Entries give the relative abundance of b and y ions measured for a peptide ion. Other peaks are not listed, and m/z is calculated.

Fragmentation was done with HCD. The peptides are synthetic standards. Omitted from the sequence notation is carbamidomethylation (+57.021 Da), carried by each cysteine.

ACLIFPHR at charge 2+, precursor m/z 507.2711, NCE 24
175.119 -> 15 y1+
232.075 -> 84 b2+
278.653 -> 2 y4++
312.178 -> 3 y2+
345.159 -> 70 b3+
391.737 -> 11 y6++
409.231 -> 68 y3+
458.243 -> 19 b4+
471.753 -> 23 y7++
556.299 -> 95 y4+
605.312 -> 6 b5+
669.383 -> 88 y5+
782.467 -> 100 y6+
839.423 -> 3 b7+

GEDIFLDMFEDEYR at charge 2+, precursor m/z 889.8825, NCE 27
175.119 -> 7 y1+
187.071 -> 9 b2+
302.098 -> 73 b3+
338.182 -> 11 y2+
415.182 -> 25 b4+
467.225 -> 8 y3+
562.251 -> 21 b5+
582.252 -> 12 y4+
675.335 -> 11 b6+
682.795 -> 5 y10++
711.294 -> 19 y5+
739.337 -> 2 y11++
790.362 -> 4 b7+
858.363 -> 40 y6+
921.402 -> 4 b8+
989.403 -> 36 y7+
1068.471 -> 2 b9+
1104.430 -> 100 y8+
1217.514 -> 84 y9+
1364.583 -> 94 y10+
1477.667 -> 5 y11+
1592.694 -> 2 y12+

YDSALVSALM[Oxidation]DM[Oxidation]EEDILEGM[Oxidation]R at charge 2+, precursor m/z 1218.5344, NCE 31
175.119 -> 27 y1+
279.098 -> 37 b2+
322.154 -> 8 y2+
366.130 -> 41 b3+
379.176 -> 100 y3+
437.167 -> 79 b4+
508.218 -> 76 y4+
550.251 -> 86 b5+
621.302 -> 99 y5+
649.319 -> 30 b6+
734.387 -> 37 y6+
736.351 -> 11 b7+
807.388 -> 12 b8+
849.413 -> 39 y7+
978.456 -> 25 y8+
1107.499 -> 26 y9+
1254.534 -> 26 y10+
1369.561 -> 32 y11+
1516.596 -> 30 y12+
1629.680 -> 31 y13+
1700.718 -> 15 y14+
1787.750 -> 31 y15+

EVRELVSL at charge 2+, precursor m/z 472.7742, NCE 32
132.102 -> 62 y1+
219.134 -> 100 y2+
229.118 -> 35 b2+
314.177 -> 2 b5++
318.202 -> 2 y3+
385.219 -> 7 b3+
514.262 -> 19 b4+
627.346 -> 78 b5+
716.430 -> 6 y6+
726.414 -> 93 b6+
813.446 -> 31 b7+

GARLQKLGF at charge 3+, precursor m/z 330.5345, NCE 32
129.066 -> 23 b2+
143.087 -> 24 b3++
166.086 -> 76 y1+
223.108 -> 52 y2+
285.167 -> 100 b3+
327.706 -> 2 b6++
336.192 -> 9 y3+
353.218 -> 28 y6++
384.248 -> 14 b7++
398.251 -> 29 b4+
412.759 -> 8 b8++
431.269 -> 26 y7++
464.287 -> 34 y4+
466.787 -> 17 y8++
592.345 -> 4 y5+
654.405 -> 14 b6+

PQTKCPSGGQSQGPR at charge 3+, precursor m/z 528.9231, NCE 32
226.119 -> 49 b2+
272.172 -> 10 y2+
308.150 -> 8 b5++
327.166 -> 11 b3+
329.193 -> 37 y3+
356.676 -> 12 b6++
400.192 -> 14 b7++
428.703 -> 7 b8++
457.252 -> 21 y4+
485.739 -> 41 y10++
521.243 -> 18 b10++
544.284 -> 72 y5+
565.754 -> 25 y11++
615.292 -> 16 b5+
629.802 -> 20 y12++
680.325 -> 78 y13++
712.345 -> 7 b6+
729.364 -> 33 y7+
744.355 -> 43 y14++
786.385 -> 85 y8+
856.398 -> 11 b8+
873.417 -> 33 y9+
970.470 -> 100 y10+
1130.501 -> 23 y11+

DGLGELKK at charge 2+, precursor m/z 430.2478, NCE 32
147.113 -> 15 y1+
173.056 -> 12 b2+
275.208 -> 17 y2+
286.140 -> 4 b3+
287.682 -> 3 y5++
343.161 -> 1 b4+
344.224 -> 12 y6++
372.734 -> 12 y7++
388.292 -> 14 y3+
472.204 -> 3 b5+
517.334 -> 6 y4+
574.356 -> 100 y5+
687.440 -> 14 y6+
713.383 -> 1 b7+
744.461 -> 5 y7+

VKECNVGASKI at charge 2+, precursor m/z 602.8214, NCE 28
132.102 -> 4 y1+
228.171 -> 24 b2+
260.197 -> 19 y2+
347.229 -> 11 y3+
357.213 -> 11 b3+
418.266 -> 5 y4+
475.287 -> 25 y5+
517.244 -> 5 b4+
537.274 -> 16 b10++
553.287 -> 57 y10++
574.356 -> 8 y6+
631.287 -> 5 b5+
688.399 -> 6 y7+
730.355 -> 17 b6+
787.377 -> 6 b7+
848.429 -> 21 y8+
858.414 -> 22 b8+
945.446 -> 36 b9+
977.472 -> 100 y9+
1073.541 -> 5 b10+

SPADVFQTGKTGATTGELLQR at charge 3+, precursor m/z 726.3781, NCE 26
175.119 -> 8 y1+
185.092 -> 20 b2+
256.129 -> 16 b3+
303.178 -> 6 y2+
371.156 -> 32 b4+
408.732 -> 3 y7++
416.262 -> 8 y3+
459.256 -> 4 y8++
470.225 -> 33 b5+
494.775 -> 2 y9++
529.346 -> 8 y4+
566.785 -> 4 b11++
595.296 -> 4 b12++
617.293 -> 8 b6+
630.815 -> 4 b13++
637.857 -> 5 y12++
658.388 -> 7 y5+
666.367 -> 18 y13++
681.338 -> 5 b14++
715.410 -> 32 y6+
716.891 -> 29 y14++
731.862 -> 5 b15++
745.352 -> 7 b7+
760.373 -> 3 b16++
780.921 -> 30 y15++
816.457 -> 25 y7+
824.894 -> 3 b17++
846.399 -> 4 b8+
854.455 -> 100 y16++
881.436 -> 3 b18++
903.421 -> 2 b9+
903.989 -> 29 y17++
917.505 -> 20 y8+
937.978 -> 2 b19++
961.503 -> 42 y18++
988.542 -> 8 y9+
997.021 -> 44 y19++
1002.008 -> 2 b20++
1031.516 -> 3 b10+
1045.564 -> 14 y10+
1132.563 -> 2 b11+
1146.611 -> 16 y11+
1189.585 -> 2 b12+
1260.622 -> 4 b13+
1331.728 -> 2 y13+
1432.775 -> 2 y14+

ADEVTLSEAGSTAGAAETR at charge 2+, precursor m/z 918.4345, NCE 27
175.119 -> 3 y1+
187.071 -> 7 b2+
276.167 -> 12 y2+
316.114 -> 31 b3+
405.209 -> 9 y3+
415.182 -> 14 b4+
476.246 -> 18 y4+
516.230 -> 17 b5+
547.283 -> 5 y5+
604.305 -> 27 y6+
629.314 -> 14 b6+
660.823 -> 2 y14++
675.342 -> 19 y7+
711.347 -> 4 y15++
716.346 -> 9 b7+
776.390 -> 18 y8+
845.389 -> 7 b8+
863.422 -> 24 y9+
916.426 -> 8 b9+
920.443 -> 84 y10+
973.447 -> 5 b10+
991.480 -> 66 y11+
1060.479 -> 2 b11+
1120.523 -> 41 y12+
1207.555 -> 100 y13+
1320.639 -> 32 y14+
1421.687 -> 36 y15+
1520.755 -> 2 y16+

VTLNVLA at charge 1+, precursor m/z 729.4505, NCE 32
201.123 -> 24 b2+
203.139 -> 7 y2+
302.207 -> 1 y3+
314.207 -> 8 b3+
428.250 -> 100 b4+
527.319 -> 55 b5+
640.403 -> 7 b6+

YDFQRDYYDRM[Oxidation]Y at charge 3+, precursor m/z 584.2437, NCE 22
182.081 -> 3 y1+
279.098 -> 45 b2+
355.666 -> 3 b5++
382.158 -> 5 y5++
413.180 -> 6 b6++
426.166 -> 3 b3+
463.689 -> 2 y6++
485.218 -> 4 y3+
494.712 -> 9 b7++
554.225 -> 1 b4+
576.243 -> 4 b8++
599.253 -> 12 y8++
600.245 -> 18 y4+
633.757 -> 1 b9++
663.283 -> 18 y9++
736.817 -> 100 y10++
763.308 -> 14 y5+
785.325 -> 6 b11++
794.330 -> 62 y11++
825.353 -> 3 b6+
926.371 -> 2 y6+
988.416 -> 5 b7+